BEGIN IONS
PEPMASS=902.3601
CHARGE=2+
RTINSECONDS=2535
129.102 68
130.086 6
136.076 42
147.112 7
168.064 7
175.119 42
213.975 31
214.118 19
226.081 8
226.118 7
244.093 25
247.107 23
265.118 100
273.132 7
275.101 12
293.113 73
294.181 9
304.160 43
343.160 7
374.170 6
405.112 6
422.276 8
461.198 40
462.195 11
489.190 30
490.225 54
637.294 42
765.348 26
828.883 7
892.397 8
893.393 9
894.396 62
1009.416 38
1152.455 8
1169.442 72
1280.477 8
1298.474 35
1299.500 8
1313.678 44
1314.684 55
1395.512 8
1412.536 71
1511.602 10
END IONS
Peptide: EYVNEC(cam)DEQFGEER
Confidence: 0.99
Alternative assignments: none found
Molecular formula: C74H106N20O31S
Calculated mass: 1802.7054 Da
Mass error: +0.2 ppm
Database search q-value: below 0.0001
Precursor neutral mass: 1802.706 Da
Order taken from the database: E1-Y2, G11-E12
Ion assignments:
136.076: imm. Y
175.119: y1
214.118: int(VN)
226.081: int(NE-H2O)
244.093: int(NE)
265.118: a2
275.101: b2-H2O
293.113: b2
304.160: y2
343.160: int(VNE)
374.170: b3-H2O
462.195: int(EQFG)
489.190: b4-NH3
490.225: y4
637.294: y5
765.348: y6
894.396: y7
1009.416: y8
1169.442: y9
1280.477: y10-H2O
1298.474: y10
1395.512: y11-NH3
1412.536: y11
1511.602: y12

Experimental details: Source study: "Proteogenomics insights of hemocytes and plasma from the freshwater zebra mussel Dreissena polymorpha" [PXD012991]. The sample under study is from Dreissena polymorpha. Proteolytic enzyme: trypsin. MS instrument: Q Exactive.